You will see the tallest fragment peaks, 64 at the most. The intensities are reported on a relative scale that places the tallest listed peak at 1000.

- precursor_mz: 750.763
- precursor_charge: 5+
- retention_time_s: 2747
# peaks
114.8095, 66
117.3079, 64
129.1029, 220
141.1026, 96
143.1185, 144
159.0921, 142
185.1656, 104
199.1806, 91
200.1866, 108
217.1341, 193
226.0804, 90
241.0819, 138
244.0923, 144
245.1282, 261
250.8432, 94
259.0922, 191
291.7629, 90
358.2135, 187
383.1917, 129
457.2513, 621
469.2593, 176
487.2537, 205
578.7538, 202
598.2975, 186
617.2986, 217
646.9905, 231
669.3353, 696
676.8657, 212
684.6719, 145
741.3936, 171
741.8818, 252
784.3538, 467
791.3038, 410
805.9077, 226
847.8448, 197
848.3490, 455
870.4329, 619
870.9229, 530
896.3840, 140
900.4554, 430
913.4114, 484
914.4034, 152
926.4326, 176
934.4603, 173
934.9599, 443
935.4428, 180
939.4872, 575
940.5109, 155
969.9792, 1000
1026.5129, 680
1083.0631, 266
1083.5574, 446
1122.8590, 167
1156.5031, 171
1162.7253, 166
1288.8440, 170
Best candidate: (+42.01)-VAWAEADENEEEAVILAQEEEGVEKPAETHLSGK
Match confidence: 90%
Other possibilities: none
Modified residues: acetylation on the N-terminus
Molecular formula: C161H249N41O62
From protein: DDRGK domain-containing protein 1 (DDRGK1, Q96HY6)
Position in protein: 83-116
Organism: Homo sapiens
Residues the ladder does not order: V1-E8, N9-V14, G22-K25, P26-K34
Assignments: y9 (939.4872); y13^2 (676.8657); y14^2 (741.3936); y15^2 (805.9077); y16^2 (870.4329); y17^2 (934.4603); y18^2 (969.9792); y18^3 (646.9905); y19^2 (1026.5129); y19^3 (684.6719); y20^2 (1083.0631); b8 (914.4034); y1-18 (129.1029); b8-18 (896.3840); imm. W (159.0921); y20^2+i (1083.5574)

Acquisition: Species of origin: Homo sapiens. Peptides were generated by digestion with trypsin. Precursor fragmentation: HCD.